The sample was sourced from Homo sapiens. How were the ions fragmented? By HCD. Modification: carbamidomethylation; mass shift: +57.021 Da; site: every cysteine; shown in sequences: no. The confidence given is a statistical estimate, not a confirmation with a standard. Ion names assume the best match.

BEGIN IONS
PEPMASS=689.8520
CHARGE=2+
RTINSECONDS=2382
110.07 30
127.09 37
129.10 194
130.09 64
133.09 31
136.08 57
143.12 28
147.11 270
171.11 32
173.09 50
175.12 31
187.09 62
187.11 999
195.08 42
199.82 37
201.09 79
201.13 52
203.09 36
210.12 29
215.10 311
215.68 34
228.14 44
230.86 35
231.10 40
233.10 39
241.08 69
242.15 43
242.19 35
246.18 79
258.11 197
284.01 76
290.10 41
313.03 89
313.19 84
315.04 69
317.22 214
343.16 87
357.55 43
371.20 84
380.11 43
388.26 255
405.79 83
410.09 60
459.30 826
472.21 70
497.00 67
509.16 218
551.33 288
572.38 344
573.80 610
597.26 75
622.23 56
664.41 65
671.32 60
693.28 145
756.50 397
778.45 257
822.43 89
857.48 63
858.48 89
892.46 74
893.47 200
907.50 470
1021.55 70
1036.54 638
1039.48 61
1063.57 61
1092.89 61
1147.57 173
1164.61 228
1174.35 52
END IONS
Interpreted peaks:
147.11: y1 +K
246.18: y2 +V
317.22: y3 +A
388.26: y4 +A
551.33: y5 +Y
664.41: y6 +L
778.45: y7 +N
907.50: y8 +E
1036.54: y9 +E
1164.61: y10 +Q
215.10: b2 +DV
343.16: b3 +Q
472.21: b4 +E
129.10: y1-H2O
130.09: y1-NH3
1147.57: y10-NH3
573.80: y10-H2O++
187.11: a2
143.12: int(AV-CO)
171.11: int(AV)
228.14: int(VQ)
242.15: int(AAV)
258.11: int(QE)
136.08: imm(Y)
ID: DVQEENLYAAVK
ID confidence: 0.99
Monoisotopic mass: 1377.6776 Da
Precursor error: +8.6 ppm
Protein match: Leukocyte immunoglobulin-like receptor subfamily B member 3 (LILRB3, O75022)
Position in protein: 507-518
Organism: Homo sapiens
Stretches of unproven order: D1-V2